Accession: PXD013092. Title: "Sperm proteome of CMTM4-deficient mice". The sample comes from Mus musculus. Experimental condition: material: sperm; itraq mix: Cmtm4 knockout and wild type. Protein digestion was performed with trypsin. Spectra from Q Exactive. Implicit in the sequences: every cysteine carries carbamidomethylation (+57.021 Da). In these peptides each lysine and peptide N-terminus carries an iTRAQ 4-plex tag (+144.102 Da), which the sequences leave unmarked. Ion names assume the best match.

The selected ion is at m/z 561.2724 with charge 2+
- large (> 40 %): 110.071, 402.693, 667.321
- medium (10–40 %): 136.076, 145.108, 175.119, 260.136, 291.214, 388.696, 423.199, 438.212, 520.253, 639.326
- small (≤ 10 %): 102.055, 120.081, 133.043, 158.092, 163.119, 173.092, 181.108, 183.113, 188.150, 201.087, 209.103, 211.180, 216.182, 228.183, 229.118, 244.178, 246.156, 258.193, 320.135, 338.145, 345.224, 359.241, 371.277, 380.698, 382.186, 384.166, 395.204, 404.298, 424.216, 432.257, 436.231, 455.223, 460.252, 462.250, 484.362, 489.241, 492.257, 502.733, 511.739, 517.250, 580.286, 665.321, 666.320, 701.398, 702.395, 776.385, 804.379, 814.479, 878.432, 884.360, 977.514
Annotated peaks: 455.223 is y4 | 260.136 is b1 +D | 423.199 is b2 +Y | 520.253 is b3 +P | 667.321 is b4 +F | 804.379 is b5 +H | 402.693 is b5^2+ | 438.212 is b6^2+ +A | 502.733 is b7^2+ +E | 229.118 is y2-H2O | 395.204 is a2 | 492.257 is a3 | 639.326 is a4 | 776.385 is a5 | 173.092 is int. AE-CO | 181.108 is int. HA-CO | 201.087 is int. AE | 209.103 is int. HA | 320.135 is int. HAE-H2O | 338.145 is int. HAE | 382.186 is int. PFH | 102.055 is imm. E | 110.071 is imm. H | 120.081 is imm. F | 136.076 is imm. Y | 145.108 is intact tag
Proposed peptide: DYPFHAEV
Conf.: 0.99
Modifications: only the fixed ones; Calculated mass: 1120.5311 Da; Mass error: -0.8 ppm; Backbone bonds with an ion: 7 of 7; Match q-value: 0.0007; Taxon: Mus musculus; Neutral mass: 1120.530 Da; Residues whose order the peaks leave open: none